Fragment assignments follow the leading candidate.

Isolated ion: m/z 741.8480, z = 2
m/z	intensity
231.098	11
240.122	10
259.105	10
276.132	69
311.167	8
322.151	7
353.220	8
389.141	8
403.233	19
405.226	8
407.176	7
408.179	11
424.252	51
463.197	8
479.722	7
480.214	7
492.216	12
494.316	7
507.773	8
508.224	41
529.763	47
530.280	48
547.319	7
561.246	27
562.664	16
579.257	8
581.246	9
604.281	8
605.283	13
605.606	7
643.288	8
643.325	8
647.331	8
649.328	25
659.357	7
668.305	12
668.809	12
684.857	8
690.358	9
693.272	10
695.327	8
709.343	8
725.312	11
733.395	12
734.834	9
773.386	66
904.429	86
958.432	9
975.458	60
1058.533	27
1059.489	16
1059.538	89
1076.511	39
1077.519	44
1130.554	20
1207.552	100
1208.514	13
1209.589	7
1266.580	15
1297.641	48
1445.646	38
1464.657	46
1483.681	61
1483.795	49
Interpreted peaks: 259.105 b2-17, 276.132 b2, 403.233 y3, 407.176 b3, 479.722 y8-17(2+), 508.224 b4, 529.763 y9-18(2+), 561.246 b5-18, 579.257 b5, 604.281 y10(2+), 659.357 y5, 668.305 y11(2+), 668.809 y11(2+) M+1, 693.272 b6-17, 773.386 y6, 904.429 y7, 958.432 y8-17, 975.458 y8, 1059.489 y9-17, 1076.511 y9, 1077.519 y9 M+1, 1207.552 y10
Peptide call: FQMTAMNQQLDR, confident
Elemental formula: C61H99N19O20S2
Theoretical neutral mass: 1481.6755 Da
Precursor mass error: +4.0 ppm
Bond coverage: 8 of 11
Source protein: Phosphopantetheine adenylyltransferase (coaD, B8GVE7)
Position in protein: 102-113
Species: Caulobacter vibrioides
Precursor neutral mass: 1481.681 Da
Termini: one end was not made by the enzyme
Residues the ladder does not order: L10-R12

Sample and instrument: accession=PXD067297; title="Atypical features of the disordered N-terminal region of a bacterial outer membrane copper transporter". organism=Caulobacter vibrioides NA1000. Sample details: strain: NA1000; medium: PYE. The protease here was trypsin. Analysis was carried out on timsTOF Pro.